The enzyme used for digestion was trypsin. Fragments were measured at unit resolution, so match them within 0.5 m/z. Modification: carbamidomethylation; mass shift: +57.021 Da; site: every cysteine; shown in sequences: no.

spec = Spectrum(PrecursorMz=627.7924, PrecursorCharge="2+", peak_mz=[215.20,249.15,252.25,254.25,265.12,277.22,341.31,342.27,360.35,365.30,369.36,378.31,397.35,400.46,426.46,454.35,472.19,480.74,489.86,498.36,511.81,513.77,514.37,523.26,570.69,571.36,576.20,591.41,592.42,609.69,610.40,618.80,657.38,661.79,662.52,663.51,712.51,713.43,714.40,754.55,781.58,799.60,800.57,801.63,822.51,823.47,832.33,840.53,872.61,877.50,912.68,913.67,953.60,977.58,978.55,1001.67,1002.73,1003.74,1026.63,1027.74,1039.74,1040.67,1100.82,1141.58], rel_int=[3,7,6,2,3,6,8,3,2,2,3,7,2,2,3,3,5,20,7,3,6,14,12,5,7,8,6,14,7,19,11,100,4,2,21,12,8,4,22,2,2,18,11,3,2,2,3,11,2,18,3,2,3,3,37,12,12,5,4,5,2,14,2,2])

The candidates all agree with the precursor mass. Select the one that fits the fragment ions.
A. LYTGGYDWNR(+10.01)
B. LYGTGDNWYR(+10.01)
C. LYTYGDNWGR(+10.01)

Pick C, LYTYGDNWGR(+10.01). Matched fragment ions of the b and y series: 7 for A, 5 for B and 10 for C.

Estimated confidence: confident
Fragment ions: [(249.15, "a2"), (277.22, "b2"), (360.35, "b3-H2O"), (378.31, "b3"), (489.86, "y8^2"), (523.26, "b4-H2O"), (571.36, "y9^2"), (618.80, "p-H2O^2"), (657.38, "y5"), (714.40, "y6"), (877.50, "y7"), (978.55, "y8"), (1141.58, "y9")]